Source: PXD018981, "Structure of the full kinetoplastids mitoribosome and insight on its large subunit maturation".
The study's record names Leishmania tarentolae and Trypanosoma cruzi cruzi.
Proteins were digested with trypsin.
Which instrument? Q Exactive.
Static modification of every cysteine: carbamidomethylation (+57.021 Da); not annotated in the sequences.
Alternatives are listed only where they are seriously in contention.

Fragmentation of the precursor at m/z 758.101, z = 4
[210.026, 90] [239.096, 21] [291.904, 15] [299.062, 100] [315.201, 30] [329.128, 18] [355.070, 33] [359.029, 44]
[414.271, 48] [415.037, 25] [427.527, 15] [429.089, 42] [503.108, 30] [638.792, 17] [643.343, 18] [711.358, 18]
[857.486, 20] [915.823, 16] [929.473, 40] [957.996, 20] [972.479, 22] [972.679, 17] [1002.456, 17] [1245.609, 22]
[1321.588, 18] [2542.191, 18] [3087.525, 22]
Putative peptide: APCSAVGHGGIYHSQSVEGYFNHCPGLK
Probability correct: 60%
Measured neutral mass: 3028.375 Da
Peak labels: [(414.27, "y4"), (711.36, "y6"), (972.48, "y8"), (1321.59, "y11"), (329.13, "b3")]